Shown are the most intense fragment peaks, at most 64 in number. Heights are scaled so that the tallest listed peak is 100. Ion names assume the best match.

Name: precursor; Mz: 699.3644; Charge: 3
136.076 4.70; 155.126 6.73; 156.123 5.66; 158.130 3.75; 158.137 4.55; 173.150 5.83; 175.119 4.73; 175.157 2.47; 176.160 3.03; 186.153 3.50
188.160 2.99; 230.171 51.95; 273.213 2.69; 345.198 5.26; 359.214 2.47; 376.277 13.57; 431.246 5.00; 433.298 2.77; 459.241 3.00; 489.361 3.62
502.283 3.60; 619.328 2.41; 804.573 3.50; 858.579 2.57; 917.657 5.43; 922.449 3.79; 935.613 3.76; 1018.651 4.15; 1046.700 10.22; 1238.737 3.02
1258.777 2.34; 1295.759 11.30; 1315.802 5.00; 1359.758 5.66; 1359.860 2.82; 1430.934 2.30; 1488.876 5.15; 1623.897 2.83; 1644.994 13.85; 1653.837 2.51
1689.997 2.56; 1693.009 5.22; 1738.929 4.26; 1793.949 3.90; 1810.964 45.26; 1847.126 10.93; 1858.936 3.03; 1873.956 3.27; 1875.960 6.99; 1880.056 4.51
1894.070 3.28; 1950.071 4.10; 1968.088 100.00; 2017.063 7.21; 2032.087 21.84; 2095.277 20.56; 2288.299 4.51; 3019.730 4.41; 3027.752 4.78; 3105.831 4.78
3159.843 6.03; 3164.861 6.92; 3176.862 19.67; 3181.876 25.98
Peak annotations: 136.076 [Y immonium] | 230.171 [tag ion] | 345.198 [b1] | 376.277 [y1] | 431.246 [a2] | 459.241 [b2] | 804.573 [y3] | 935.613 [y4] | 1018.651 [y5-CH4SO] | 1238.737 [y7-CH4SO]
First choice: [TMT6plex]-DNSTM[Oxidation]GYM[Oxidation]MAK[TMT6plex]K[TMT6plex]
Match probability: 85%
Other contenders: -
Precursor error: -0.3 ppm
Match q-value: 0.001
Precursor neutral mass: 2095.071 Da
Order not fixed by the main ion series: S3-M8, A10-K11

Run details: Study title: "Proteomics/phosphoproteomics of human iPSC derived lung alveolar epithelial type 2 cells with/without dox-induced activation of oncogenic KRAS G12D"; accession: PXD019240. Taxon: Homo sapiens. The sample: strain: iPSC line with NKX2-1 GFP and SFTPC tdTomato reporters; material: iPSC-derived alveolar epithelial type 2 cells; genotype: doxycycline-inducible KRAS G12D in AAVS1; extract: whole proteome; tmt mix: doxycycline vs vehicle. Proteolysis: trypsin. Tandem mass spectra were obtained on Q Exactive HF-X. Fragment m/z values are singly charged equivalents where a charge could be assigned, and as recorded otherwise.